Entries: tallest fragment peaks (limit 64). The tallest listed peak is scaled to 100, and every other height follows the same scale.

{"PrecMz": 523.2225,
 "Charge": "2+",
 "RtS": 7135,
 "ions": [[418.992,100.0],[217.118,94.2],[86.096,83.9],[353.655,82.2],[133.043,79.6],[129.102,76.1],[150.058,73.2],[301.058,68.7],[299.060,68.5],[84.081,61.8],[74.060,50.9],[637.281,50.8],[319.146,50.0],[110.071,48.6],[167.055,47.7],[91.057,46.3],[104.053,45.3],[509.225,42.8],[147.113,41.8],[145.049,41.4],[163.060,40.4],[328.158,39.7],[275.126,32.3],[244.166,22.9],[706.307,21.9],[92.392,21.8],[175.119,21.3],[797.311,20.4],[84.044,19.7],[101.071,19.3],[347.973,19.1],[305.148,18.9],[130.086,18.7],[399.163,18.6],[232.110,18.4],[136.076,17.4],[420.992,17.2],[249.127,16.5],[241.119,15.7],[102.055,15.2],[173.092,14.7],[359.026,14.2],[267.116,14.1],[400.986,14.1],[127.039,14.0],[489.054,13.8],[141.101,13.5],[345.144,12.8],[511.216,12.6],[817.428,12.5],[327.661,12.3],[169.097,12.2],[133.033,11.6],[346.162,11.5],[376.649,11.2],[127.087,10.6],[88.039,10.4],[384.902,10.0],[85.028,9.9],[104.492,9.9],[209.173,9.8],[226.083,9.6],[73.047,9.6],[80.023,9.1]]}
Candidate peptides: {"HHAYQC(+57.02)VM": "99%"}
PTMs: carbamidomethylation on C6 | Elemental formula: C44H64N14O12S2 | Monoisotopic mass: 1044.4270 Da | Mass error: +3.3 ppm | Matched intensity: 28% | Cleavages seen: 6 of 7 | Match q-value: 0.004 | Protein match: Enolase (eno, P48285) | Species: Helicobacter pylori | Observed mass: 1044.430 Da | Cleavage: one end was not made by the enzyme | Stretches of unproven order: none
Explained peaks:
m/z 84.044: imm. Q-NH3
m/z 101.071: imm. Q
m/z 104.053: imm. M
m/z 110.071: imm. H
m/z 133.043: imm. C(cam)
m/z 136.076: imm. Y
m/z 150.058: y1+
m/z 249.127: y2+
m/z 275.126: b2+
m/z 319.146: b5++
m/z 346.162: b3+
m/z 399.163: b6++
m/z 509.225: b4+
m/z 637.281: b5+
m/z 797.311: b6+

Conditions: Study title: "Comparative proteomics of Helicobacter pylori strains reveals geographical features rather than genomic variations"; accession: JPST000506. Sample details: organism: Helicobacter pylori. Enzymatic digestion was performed using trypsin.